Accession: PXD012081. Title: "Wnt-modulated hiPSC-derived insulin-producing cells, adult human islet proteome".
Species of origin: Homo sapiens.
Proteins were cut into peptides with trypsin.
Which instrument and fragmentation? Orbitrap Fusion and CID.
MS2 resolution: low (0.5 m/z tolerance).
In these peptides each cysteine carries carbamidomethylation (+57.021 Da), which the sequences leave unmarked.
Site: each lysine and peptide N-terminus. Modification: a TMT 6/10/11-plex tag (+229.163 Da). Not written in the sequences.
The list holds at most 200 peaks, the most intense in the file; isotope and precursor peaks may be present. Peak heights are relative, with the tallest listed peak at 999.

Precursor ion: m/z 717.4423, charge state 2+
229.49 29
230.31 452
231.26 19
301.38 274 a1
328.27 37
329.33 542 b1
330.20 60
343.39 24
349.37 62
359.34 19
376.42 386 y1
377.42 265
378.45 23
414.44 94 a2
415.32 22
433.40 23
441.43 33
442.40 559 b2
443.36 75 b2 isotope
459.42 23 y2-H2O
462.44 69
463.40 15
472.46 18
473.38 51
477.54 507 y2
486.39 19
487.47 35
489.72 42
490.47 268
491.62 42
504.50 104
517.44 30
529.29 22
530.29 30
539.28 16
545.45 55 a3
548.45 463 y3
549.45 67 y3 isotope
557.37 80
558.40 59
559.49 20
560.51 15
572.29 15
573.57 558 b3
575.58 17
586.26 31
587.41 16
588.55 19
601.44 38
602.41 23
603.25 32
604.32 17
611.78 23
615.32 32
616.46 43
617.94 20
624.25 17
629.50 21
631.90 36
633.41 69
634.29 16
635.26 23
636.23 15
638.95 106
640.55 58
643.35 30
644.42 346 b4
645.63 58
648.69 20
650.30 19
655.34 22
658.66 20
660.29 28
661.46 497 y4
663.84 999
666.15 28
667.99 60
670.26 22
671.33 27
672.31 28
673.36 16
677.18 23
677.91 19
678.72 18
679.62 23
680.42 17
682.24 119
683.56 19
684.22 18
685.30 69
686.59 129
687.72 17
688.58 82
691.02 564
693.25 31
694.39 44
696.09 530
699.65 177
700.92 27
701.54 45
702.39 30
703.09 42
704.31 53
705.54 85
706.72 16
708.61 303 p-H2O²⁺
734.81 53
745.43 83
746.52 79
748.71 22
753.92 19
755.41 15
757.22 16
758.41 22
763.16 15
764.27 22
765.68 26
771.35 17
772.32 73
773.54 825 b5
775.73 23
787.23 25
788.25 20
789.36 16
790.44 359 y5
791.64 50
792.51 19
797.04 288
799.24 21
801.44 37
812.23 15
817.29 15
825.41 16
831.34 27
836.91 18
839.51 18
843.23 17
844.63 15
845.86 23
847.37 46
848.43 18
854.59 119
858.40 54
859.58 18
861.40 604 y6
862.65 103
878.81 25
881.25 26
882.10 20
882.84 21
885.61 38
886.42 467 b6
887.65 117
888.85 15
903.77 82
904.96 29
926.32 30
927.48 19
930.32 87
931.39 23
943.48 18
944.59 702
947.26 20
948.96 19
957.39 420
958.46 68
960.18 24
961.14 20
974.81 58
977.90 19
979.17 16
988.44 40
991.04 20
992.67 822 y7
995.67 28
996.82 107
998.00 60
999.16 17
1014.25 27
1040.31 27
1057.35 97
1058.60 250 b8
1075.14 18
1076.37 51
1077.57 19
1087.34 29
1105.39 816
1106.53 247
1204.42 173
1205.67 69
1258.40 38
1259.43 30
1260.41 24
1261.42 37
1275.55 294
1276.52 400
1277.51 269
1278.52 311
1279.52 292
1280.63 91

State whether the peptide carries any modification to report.
No, none.

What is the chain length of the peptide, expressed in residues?
9 residues in total.

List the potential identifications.
#1 VIMAELATK | 99%

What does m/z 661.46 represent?
At m/z 661.46 the ion is y4, which denotes the last 4 residues (LATK), charge 1+.

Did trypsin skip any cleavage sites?
No missed cleavages.

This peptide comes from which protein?
Nicotinamide/nicotinic acid mononucleotide adenylyltransferase 1 (NMNAT1, Q9HAN9), residues 67 to 75.